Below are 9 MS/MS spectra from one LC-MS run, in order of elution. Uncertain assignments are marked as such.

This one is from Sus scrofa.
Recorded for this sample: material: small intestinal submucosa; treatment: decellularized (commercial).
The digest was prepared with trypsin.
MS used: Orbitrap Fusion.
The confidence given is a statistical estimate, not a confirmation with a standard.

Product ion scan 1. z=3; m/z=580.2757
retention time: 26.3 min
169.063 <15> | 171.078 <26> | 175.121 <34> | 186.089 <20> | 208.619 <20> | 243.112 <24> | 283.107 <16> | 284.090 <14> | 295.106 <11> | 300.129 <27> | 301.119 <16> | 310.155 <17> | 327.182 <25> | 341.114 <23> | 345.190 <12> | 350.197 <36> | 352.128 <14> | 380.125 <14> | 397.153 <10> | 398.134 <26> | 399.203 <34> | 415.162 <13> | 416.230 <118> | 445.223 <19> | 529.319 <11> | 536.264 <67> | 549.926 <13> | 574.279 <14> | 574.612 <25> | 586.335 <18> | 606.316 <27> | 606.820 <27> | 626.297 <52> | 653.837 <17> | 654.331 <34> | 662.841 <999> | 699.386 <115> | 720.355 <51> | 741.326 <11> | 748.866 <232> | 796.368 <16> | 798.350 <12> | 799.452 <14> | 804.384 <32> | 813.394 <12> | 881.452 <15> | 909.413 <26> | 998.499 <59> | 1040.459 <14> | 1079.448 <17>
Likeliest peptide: GGQGDP(+15.99)GRP(+15.99)GEP(+15.99)GLP(+15.99)GAR
Conf.: 0.75
What each peak is:
169.063 <15> <none> | 171.078 <26> <internal P(+15.99)G> | 175.121 <34> <y1> | 186.089 <20> <internal GQ> | 208.619 <20> <y4++> | 243.112 <24> <b3> | 283.107 <16> <b4-NH3> | 284.090 <14> <none> | 295.106 <11> <none> | 300.129 <27> <none> | 301.119 <16> <internal QGD> | 310.155 <17> <none> | 327.182 <25> <internal P(+15.99)GR> | 341.114 <23> <none> | 345.190 <12> <none> | 350.197 <36> <y7++> | 352.128 <14> <none> | 380.125 <14> <none> | 397.153 <10> <b5-H2O> | 398.134 <26> <b5-NH3> | 399.203 <34> <y4-NH3> | 415.162 <13> <b5> | 416.230 <118> <y4> | 445.223 <19> <none> | 529.319 <11> <y5> | 536.264 <67> <none> | 549.926 <13> <none> | 574.279 <14> <parent-H2O+++> | 574.612 <25> <parent-NH3+++> | 586.335 <18> <y6> | 606.316 <27> <y12++> | 606.820 <27> <y12++ isotope> | 626.297 <52> <internal P(+15.99)GRP(+15.99)GE> | 653.837 <17> <y13-H2O++> | 654.331 <34> <y13-NH3++> | 662.841 <999> <y13++> | 699.386 <115> <y7> | 720.355 <51> <y14++> | 741.326 <11> <none> | 748.866 <232> <y15++> | 796.368 <16> <none> | 798.350 <12> <none> | 799.452 <14> <none> | 804.384 <32> <y16-NH3++> | 813.394 <12> <none> | 881.452 <15> <none> | 909.413 <26> <none> | 998.499 <59> <y10> | 1040.459 <14> <b11> | 1079.448 <17> <none>

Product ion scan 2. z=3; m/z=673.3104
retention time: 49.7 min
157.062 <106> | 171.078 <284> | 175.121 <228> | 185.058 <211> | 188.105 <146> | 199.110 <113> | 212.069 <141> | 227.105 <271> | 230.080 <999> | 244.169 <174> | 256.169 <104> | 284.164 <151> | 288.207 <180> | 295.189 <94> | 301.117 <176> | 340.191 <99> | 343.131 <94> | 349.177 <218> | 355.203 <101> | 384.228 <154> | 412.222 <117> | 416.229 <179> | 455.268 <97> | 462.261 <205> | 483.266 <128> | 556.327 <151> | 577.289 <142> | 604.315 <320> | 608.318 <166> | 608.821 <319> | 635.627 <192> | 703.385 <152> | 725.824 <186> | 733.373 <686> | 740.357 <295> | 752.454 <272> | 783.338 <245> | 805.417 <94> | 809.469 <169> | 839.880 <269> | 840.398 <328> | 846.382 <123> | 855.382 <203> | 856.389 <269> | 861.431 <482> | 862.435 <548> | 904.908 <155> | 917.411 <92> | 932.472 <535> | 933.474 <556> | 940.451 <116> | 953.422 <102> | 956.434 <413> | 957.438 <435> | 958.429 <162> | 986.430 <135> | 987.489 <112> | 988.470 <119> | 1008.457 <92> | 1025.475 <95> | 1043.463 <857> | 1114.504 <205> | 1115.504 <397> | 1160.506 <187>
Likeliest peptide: IPEIDSSDM(+15.99)SAH(+15.99)VTSPSGR
Conf.: 0.35
What each peak is:
157.062 <106> <none> | 171.078 <284> <none> | 175.121 <228> <y1> | 185.058 <211> <none> | 188.105 <146> <none> | 199.110 <113> <none> | 212.069 <141> <none> | 227.105 <271> <none> | 230.080 <999> <none> | 244.169 <174> <none> | 256.169 <104> <none> | 284.164 <151> <none> | 288.207 <180> <none> | 295.189 <94> <none> | 301.117 <176> <none> | 340.191 <99> <b3> | 343.131 <94> <none> | 349.177 <218> <none> | 355.203 <101> <none> | 384.228 <154> <none> | 412.222 <117> <none> | 416.229 <179> <y4> | 455.268 <97> <none> | 462.261 <205> <none> | 483.266 <128> <none> | 556.327 <151> <none> | 577.289 <142> <none> | 604.315 <320> <y6> | 608.318 <166> <none> | 608.821 <319> <none> | 635.627 <192> <y18+++> | 703.385 <152> <y7> | 725.824 <186> <y14++> | 733.373 <686> <none> | 740.357 <295> <none> | 752.454 <272> <none> | 783.338 <245> <y15++> | 805.417 <94> <none> | 809.469 <169> <none> | 839.880 <269> <y16++> | 840.398 <328> <none> | 846.382 <123> <none> | 855.382 <203> <none> | 856.389 <269> <none> | 861.431 <482> <none> | 862.435 <548> <none> | 904.908 <155> <none> | 917.411 <92> <none> | 932.472 <535> <none> | 933.474 <556> <none> | 940.451 <116> <none> | 953.422 <102> <none> | 956.434 <413> <none> | 957.438 <435> <none> | 958.429 <162> <none> | 986.430 <135> <b9-H2O> | 987.489 <112> <none> | 988.470 <119> <none> | 1008.457 <92> <none> | 1025.475 <95> <none> | 1043.463 <857> <none> | 1114.504 <205> <none> | 1115.504 <397> <none> | 1160.506 <187> <none>

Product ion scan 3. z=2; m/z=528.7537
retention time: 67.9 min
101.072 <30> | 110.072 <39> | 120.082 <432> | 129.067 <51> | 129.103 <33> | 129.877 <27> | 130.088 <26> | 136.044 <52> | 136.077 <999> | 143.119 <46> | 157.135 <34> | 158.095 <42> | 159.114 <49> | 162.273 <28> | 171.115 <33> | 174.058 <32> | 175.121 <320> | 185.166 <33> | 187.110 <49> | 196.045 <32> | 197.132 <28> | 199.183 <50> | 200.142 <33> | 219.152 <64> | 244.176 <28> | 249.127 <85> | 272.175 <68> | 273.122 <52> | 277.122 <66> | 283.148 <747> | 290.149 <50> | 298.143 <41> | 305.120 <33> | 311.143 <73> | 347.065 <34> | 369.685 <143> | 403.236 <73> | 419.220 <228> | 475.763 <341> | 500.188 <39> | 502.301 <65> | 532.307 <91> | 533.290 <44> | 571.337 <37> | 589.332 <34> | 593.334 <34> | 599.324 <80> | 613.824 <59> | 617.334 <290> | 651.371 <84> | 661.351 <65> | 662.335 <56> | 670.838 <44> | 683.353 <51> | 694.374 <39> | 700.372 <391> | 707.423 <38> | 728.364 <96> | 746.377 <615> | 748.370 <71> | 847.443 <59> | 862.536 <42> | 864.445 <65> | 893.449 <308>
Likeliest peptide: YFES(+27.99)VLDR
Conf.: 0.90
PTMs: formylation on S4
Calculated monoisotopic mass: 1055.4924 Da
Mass error: +0.4 ppm
What each peak is:
101.072 <30> <none> | 110.072 <39> <none> | 120.082 <432> <imm(F)> | 129.067 <51> <none> | 129.103 <33> <none> | 129.877 <27> <none> | 130.088 <26> <none> | 136.044 <52> <none> | 136.077 <999> <imm(Y)> | 143.119 <46> <none> | 157.135 <34> <none> | 158.095 <42> <y1-NH3> | 159.114 <49> <none> | 162.273 <28> <none> | 171.115 <33> <none> | 174.058 <32> <none> | 175.121 <320> <y1> | 185.166 <33> <none> | 187.110 <49> <none> | 196.045 <32> <none> | 197.132 <28> <none> | 199.183 <50> <none> | 200.142 <33> <none> | 219.152 <64> <none> | 244.176 <28> <none> | 249.127 <85> <internal FE-CO> | 272.175 <68> <none> | 273.122 <52> <y2-NH3> | 277.122 <66> <internal FE> | 283.148 <747> <a2> | 290.149 <50> <y2> | 298.143 <41> <none> | 305.120 <33> <none> | 311.143 <73> <b2> | 347.065 <34> <none> | 369.685 <143> <none> | 403.236 <73> <y3> | 419.220 <228> <none> | 475.763 <341> <none> | 500.188 <39> <none> | 502.301 <65> <y4> | 532.307 <91> <none> | 533.290 <44> <none> | 571.337 <37> <none> | 589.332 <34> <none> | 593.334 <34> <none> | 599.324 <80> <y5-H2O> | 613.824 <59> <none> | 617.334 <290> <y5> | 651.371 <84> <none> | 661.351 <65> <none> | 662.335 <56> <none> | 670.838 <44> <none> | 683.353 <51> <none> | 694.374 <39> <none> | 700.372 <391> <none> | 707.423 <38> <none> | 728.364 <96> <y6-H2O> | 746.377 <615> <y6> | 748.370 <71> <none> | 847.443 <59> <none> | 862.536 <42> <none> | 864.445 <65> <none> | 893.449 <308> <y7>

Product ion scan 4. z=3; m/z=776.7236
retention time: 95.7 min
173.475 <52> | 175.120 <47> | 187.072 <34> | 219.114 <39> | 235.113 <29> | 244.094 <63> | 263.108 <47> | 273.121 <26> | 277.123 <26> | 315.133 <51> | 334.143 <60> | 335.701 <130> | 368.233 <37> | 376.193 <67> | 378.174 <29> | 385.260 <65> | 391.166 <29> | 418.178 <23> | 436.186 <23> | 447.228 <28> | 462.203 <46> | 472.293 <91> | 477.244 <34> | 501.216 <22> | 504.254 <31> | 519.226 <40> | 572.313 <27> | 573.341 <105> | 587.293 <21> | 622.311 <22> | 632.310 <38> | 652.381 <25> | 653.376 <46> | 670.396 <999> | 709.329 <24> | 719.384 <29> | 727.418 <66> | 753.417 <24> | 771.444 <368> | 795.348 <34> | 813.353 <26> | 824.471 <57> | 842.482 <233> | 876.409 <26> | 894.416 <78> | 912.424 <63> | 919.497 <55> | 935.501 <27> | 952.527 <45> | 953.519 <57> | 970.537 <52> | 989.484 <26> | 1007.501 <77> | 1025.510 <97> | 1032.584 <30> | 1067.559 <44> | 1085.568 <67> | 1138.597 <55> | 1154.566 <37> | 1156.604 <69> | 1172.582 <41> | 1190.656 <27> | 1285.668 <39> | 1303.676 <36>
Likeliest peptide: GAGSYTIM(+31.99)VLFADQATPTSPIR
Conf.: 0.90
PTMs: dioxidation on M8
Calculated monoisotopic mass: 2327.1467 Da
Mass error: +1.0 ppm
What each peak is:
173.475 <52> <none> | 175.120 <47> <y1> | 187.072 <34> <internal AD> | 219.114 <39> <internal FA> | 235.113 <29> <internal M(+31.99)V-CO> | 244.094 <63> <internal DQ> | 263.108 <47> <internal M(+31.99)V> | 273.121 <26> <b4> | 277.123 <26> <internal IM(+31.99)> | 315.133 <51> <internal ADQ> | 334.143 <60> <internal FAD> | 335.701 <130> <y6++> | 368.233 <37> <y3-NH3> | 376.193 <67> <internal IM(+31.99)V> | 378.174 <29> <internal TIM(+31.99)> | 385.260 <65> <y3> | 391.166 <29> <none> | 418.178 <23> <b5-H2O> | 436.186 <23> <b5> | 447.228 <28> <internal LFAD> | 462.203 <46> <internal FADQ> | 472.293 <91> <y4> | 477.244 <34> <internal TIM(+31.99)V> | 501.216 <22> <none> | 504.254 <31> <none> | 519.226 <40> <b6-H2O> | 572.313 <27> <none> | 573.341 <105> <y5> | 587.293 <21> <none> | 622.311 <22> <none> | 632.310 <38> <b7-H2O> | 652.381 <25> <y6-H2O> | 653.376 <46> <none> | 670.396 <999> <y6> | 709.329 <24> <none> | 719.384 <29> <none> | 727.418 <66> <none> | 753.417 <24> <none> | 771.444 <368> <y7> | 795.348 <34> <b8-H2O> | 813.353 <26> <b8> | 824.471 <57> <y8-H2O> | 842.482 <233> <y8> | 876.409 <26> <none> | 894.416 <78> <b9-H2O> | 912.424 <63> <b9> | 919.497 <55> <none> | 935.501 <27> <none> | 952.527 <45> <y9-H2O> | 953.519 <57> <y9-NH3> | 970.537 <52> <y9> | 989.484 <26> <none> | 1007.501 <77> <b10-H2O> | 1025.510 <97> <b10> | 1032.584 <30> <none> | 1067.559 <44> <y10-H2O> | 1085.568 <67> <y10> | 1138.597 <55> <y11-H2O> | 1154.566 <37> <b11-H2O> | 1156.604 <69> <y11> | 1172.582 <41> <b11> | 1190.656 <27> <none> | 1285.668 <39> <y12-H2O> | 1303.676 <36> <y12>

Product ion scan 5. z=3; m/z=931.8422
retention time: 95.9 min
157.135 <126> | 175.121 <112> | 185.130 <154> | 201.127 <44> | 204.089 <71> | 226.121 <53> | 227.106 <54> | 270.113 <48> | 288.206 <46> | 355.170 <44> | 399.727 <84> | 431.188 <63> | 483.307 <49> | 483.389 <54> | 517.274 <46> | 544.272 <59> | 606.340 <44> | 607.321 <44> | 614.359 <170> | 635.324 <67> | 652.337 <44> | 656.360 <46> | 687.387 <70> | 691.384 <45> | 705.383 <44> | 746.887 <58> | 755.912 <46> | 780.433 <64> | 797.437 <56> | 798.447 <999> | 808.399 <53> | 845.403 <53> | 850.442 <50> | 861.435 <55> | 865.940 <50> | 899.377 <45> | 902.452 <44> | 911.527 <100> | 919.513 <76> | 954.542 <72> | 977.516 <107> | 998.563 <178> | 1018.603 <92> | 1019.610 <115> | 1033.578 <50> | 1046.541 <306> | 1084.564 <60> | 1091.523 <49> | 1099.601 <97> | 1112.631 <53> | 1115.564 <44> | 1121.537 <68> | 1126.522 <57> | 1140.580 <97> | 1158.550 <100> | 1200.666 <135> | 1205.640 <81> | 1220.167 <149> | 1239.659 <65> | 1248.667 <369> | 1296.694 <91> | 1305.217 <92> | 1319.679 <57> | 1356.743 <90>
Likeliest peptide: ALLGP(+15.99)M(+15.99)LLDRPLDGVTTSLPSPEQLK
Conf.: 0.70
What each peak is:
157.135 <126> <a2> | 175.121 <112> <none> | 185.130 <154> <b2> | 201.127 <44> <internal VT> | 204.089 <71> <none> | 226.121 <53> <none> | 227.106 <54> <internal PE> | 270.113 <48> <none> | 288.206 <46> <none> | 355.170 <44> <none> | 399.727 <84> <y7++> | 431.188 <63> <none> | 483.307 <49> <none> | 483.389 <54> <none> | 517.274 <46> <none> | 544.272 <59> <none> | 606.340 <44> <none> | 607.321 <44> <none> | 614.359 <170> <y5> | 635.324 <67> <none> | 652.337 <44> <internal PSPEQL> | 656.360 <46> <none> | 687.387 <70> <none> | 691.384 <45> <none> | 705.383 <44> <none> | 746.887 <58> <none> | 755.912 <46> <none> | 780.433 <64> <y7-H2O> | 797.437 <56> <b15++> | 798.447 <999> <y7> | 808.399 <53> <none> | 845.403 <53> <none> | 850.442 <50> <none> | 861.435 <55> <none> | 865.940 <50> <none> | 899.377 <45> <none> | 902.452 <44> <none> | 911.527 <100> <y8> | 919.513 <76> <y17++> | 954.542 <72> <none> | 977.516 <107> <none> | 998.563 <178> <y9> | 1018.603 <92> <none> | 1019.610 <115> <none> | 1033.578 <50> <y19++> | 1046.541 <306> <none> | 1084.564 <60> <none> | 1091.523 <49> <none> | 1099.601 <97> <y10> | 1112.631 <53> <b10> | 1115.564 <44> <none> | 1121.537 <68> <none> | 1126.522 <57> <none> | 1140.580 <97> <none> | 1158.550 <100> <none> | 1200.666 <135> <y11> | 1205.640 <81> <none> | 1220.167 <149> <y22++> | 1239.659 <65> <y23-H2O++> | 1248.667 <369> <y23++> | 1296.694 <91> <y24-NH3++> | 1305.217 <92> <y24++> | 1319.679 <57> <none> | 1356.743 <90> <y13>

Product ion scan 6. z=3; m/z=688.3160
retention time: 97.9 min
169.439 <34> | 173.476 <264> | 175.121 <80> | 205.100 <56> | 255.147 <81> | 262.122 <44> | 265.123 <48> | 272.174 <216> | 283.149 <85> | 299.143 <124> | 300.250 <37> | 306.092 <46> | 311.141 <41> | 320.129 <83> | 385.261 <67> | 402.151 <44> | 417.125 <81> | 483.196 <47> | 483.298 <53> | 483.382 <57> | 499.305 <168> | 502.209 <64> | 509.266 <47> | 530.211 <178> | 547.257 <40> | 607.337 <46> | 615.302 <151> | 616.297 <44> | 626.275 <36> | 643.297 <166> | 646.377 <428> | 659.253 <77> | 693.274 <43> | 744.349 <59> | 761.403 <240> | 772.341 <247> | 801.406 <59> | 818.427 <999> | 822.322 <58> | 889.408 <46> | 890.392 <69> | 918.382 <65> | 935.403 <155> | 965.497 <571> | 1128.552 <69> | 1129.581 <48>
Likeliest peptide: IC(+47.98)HQIEYYFGDFNLPR
Conf.: 0.85
PTMs: trioxidation on C2
Calculated monoisotopic mass: 2061.9255 Da
Mass error: +0.3 ppm
What each peak is:
169.439 <34> <none> | 173.476 <264> <none> | 175.121 <80> <y1> | 205.100 <56> <internal FG> | 255.147 <81> <y2-NH3> | 262.122 <44> <internal FN> | 265.123 <48> <none> | 272.174 <216> <y2> | 283.149 <85> <internal YF-CO> | 299.143 <124> <none> | 300.250 <37> <none> | 306.092 <46> <none> | 311.141 <41> <internal YF> | 320.129 <83> <internal FGD> | 385.261 <67> <y3> | 402.151 <44> <b3> | 417.125 <81> <internal C(+47.98)HQ> | 483.196 <47> <internal YFGD> | 483.298 <53> <none> | 483.382 <57> <none> | 499.305 <168> <y4> | 502.209 <64> <none> | 509.266 <47> <none> | 530.211 <178> <b4> | 547.257 <40> <none> | 607.337 <46> <none> | 615.302 <151> <a5> | 616.297 <44> <none> | 626.275 <36> <b5-NH3> | 643.297 <166> <b5> | 646.377 <428> <y5> | 659.253 <77> <none> | 693.274 <43> <none> | 744.349 <59> <a6> | 761.403 <240> <y6> | 772.341 <247> <b6> | 801.406 <59> <y7-NH3> | 818.427 <999> <y7> | 822.322 <58> <none> | 889.408 <46> <none> | 890.392 <69> <none> | 918.382 <65> <b7-NH3> | 935.403 <155> <b7> | 965.497 <571> <y8> | 1128.552 <69> <y9> | 1129.581 <48> <none>

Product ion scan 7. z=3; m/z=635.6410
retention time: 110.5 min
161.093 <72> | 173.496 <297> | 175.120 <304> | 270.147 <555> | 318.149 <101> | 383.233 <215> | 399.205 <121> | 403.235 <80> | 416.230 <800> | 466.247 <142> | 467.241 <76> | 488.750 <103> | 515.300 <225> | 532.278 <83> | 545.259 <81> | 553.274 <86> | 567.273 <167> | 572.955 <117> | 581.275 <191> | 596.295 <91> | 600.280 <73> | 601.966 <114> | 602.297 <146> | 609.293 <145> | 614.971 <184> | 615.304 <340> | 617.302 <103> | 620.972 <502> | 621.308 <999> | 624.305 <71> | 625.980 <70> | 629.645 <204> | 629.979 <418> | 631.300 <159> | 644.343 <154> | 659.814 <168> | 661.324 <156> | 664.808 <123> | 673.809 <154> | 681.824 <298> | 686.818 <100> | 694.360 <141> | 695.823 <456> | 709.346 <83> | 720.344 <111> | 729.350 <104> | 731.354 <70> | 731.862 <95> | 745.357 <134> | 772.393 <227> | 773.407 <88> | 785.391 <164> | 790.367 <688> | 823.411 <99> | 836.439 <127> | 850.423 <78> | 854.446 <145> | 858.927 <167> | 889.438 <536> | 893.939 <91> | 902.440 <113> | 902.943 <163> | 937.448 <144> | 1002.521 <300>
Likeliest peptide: TSFIQYLLEQEVPGSR + a calcium ion in place of two protons (+37.947 Da) (site open)
Conf.: 0.90
What each peak is:
161.093 <72> <a2> | 173.496 <297> <none> | 175.120 <304> <y1> | 270.147 <555> <none> | 318.149 <101> <b3-H2O> | 383.233 <215> <none> | 399.205 <121> <y4-NH3> | 403.235 <80> <none> | 416.230 <800> <y4> | 466.247 <142> <none> | 467.241 <76> <none> | 488.750 <103> <none> | 515.300 <225> <y5> | 532.278 <83> <none> | 545.259 <81> <none> | 553.274 <86> <none> | 567.273 <167> <none> | 572.955 <117> <y14+++> | 581.275 <191> <none> | 596.295 <91> <none> | 600.280 <73> <none> | 601.966 <114> <y15+++> | 602.297 <146> <y15+++ isotope> | 609.293 <145> <none> | 614.971 <184> <none> | 615.304 <340> <none> | 617.302 <103> <none> | 620.972 <502> <none> | 621.308 <999> <none> | 624.305 <71> <none> | 625.980 <70> <none> | 629.645 <204> <parent-H2O+++> | 629.979 <418> <parent-NH3+++> | 631.300 <159> <none> | 644.343 <154> <y6> | 659.814 <168> <none> | 661.324 <156> <none> | 664.808 <123> <none> | 673.809 <154> <none> | 681.824 <298> <none> | 686.818 <100> <none> | 694.360 <141> <none> | 695.823 <456> <none> | 709.346 <83> <none> | 720.344 <111> <y12-NH3++> | 729.350 <104> <none> | 731.354 <70> <none> | 731.862 <95> <none> | 745.357 <134> <none> | 772.393 <227> <y7> | 773.407 <88> <none> | 785.391 <164> <y13++> | 790.367 <688> <none> | 823.411 <99> <none> | 836.439 <127> <b7-NH3> | 850.423 <78> <y14-NH3++> | 854.446 <145> <none> | 858.927 <167> <y14++> | 889.438 <536> <none> | 893.939 <91> <y15-NH3++> | 902.440 <113> <y15++> | 902.943 <163> <y15++ isotope> | 937.448 <144> <none> | 1002.521 <300> <none>

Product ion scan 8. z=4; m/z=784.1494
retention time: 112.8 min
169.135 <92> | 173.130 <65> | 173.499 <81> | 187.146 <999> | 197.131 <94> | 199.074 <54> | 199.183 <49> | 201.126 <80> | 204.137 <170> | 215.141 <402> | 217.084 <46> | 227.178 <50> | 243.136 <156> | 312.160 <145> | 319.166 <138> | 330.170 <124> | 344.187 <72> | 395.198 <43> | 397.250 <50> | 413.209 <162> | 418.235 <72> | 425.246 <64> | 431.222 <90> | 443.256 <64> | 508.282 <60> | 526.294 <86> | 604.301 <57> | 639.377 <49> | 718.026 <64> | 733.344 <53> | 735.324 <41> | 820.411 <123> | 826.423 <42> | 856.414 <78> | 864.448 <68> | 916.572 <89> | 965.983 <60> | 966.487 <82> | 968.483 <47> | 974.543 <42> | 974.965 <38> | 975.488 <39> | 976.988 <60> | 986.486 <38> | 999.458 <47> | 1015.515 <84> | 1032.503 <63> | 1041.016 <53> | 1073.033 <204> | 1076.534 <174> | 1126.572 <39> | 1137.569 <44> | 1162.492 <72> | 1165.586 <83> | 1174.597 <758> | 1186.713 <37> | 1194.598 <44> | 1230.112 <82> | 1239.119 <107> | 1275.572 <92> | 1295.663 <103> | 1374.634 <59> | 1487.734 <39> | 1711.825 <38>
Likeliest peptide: TIESILEPVAQQISHLVIM(+15.99)H(+15.99)EEGEVDGK
Conf.: 0.70
What each peak is:
169.135 <92> <none> | 173.130 <65> <internal SI-CO> | 173.499 <81> <none> | 187.146 <999> <a2> | 197.131 <94> <b2-H2O> | 199.074 <54> <internal ES-H2O> | 199.183 <49> <internal IL-CO> | 201.126 <80> <internal SI> | 204.137 <170> <y2> | 215.141 <402> <b2> | 217.084 <46> <internal ES> | 227.178 <50> <internal IL> | 243.136 <156> <internal IE> | 312.160 <145> <internal IES-H2O> | 319.166 <138> <y3> | 330.170 <124> <internal IES> | 344.187 <72> <b3> | 395.198 <43> <none> | 397.250 <50> <none> | 413.209 <162> <b4-H2O> | 418.235 <72> <y4> | 425.246 <64> <none> | 431.222 <90> <b4> | 443.256 <64> <internal IESI> | 508.282 <60> <none> | 526.294 <86> <b5-H2O> | 604.301 <57> <y6> | 639.377 <49> <b6-H2O> | 718.026 <64> <y19+++> | 733.344 <53> <y7> | 735.324 <41> <none> | 820.411 <123> <none> | 826.423 <42> <y22+++> | 856.414 <78> <y15++> | 864.448 <68> <none> | 916.572 <89> <none> | 965.983 <60> <none> | 966.487 <82> <none> | 968.483 <47> <none> | 974.543 <42> <none> | 974.965 <38> <none> | 975.488 <39> <none> | 976.988 <60> <y17++> | 986.486 <38> <none> | 999.458 <47> <none> | 1015.515 <84> <none> | 1032.503 <63> <y18-NH3++> | 1041.016 <53> <y18++> | 1073.033 <204> <none> | 1076.534 <174> <y19++> | 1126.572 <39> <none> | 1137.569 <44> <none> | 1162.492 <72> <y10> | 1165.586 <83> <y21-H2O++> | 1174.597 <758> <y21++> | 1186.713 <37> <none> | 1194.598 <44> <none> | 1230.112 <82> <y22-H2O++> | 1239.119 <107> <y22++> | 1275.572 <92> <y11> | 1295.663 <103> <y23++> | 1374.634 <59> <y12> | 1487.734 <39> <y13> | 1711.825 <38> <y15>

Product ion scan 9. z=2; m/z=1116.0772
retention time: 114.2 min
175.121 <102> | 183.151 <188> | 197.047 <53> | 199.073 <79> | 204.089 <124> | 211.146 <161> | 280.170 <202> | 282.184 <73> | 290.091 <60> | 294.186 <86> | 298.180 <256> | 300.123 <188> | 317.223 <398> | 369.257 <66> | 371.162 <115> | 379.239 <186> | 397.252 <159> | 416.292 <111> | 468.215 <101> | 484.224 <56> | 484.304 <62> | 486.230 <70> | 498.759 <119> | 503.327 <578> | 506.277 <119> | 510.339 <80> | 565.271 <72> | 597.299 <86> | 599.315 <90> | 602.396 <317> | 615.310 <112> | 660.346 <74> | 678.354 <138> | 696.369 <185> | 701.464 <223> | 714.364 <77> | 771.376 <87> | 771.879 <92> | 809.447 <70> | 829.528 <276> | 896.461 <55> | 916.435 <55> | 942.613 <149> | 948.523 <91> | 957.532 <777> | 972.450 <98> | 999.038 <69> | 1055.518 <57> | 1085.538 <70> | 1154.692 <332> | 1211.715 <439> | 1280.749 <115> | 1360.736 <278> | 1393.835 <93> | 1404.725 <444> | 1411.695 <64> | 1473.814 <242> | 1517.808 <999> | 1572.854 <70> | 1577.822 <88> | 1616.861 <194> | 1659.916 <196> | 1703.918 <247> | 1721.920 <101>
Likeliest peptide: none found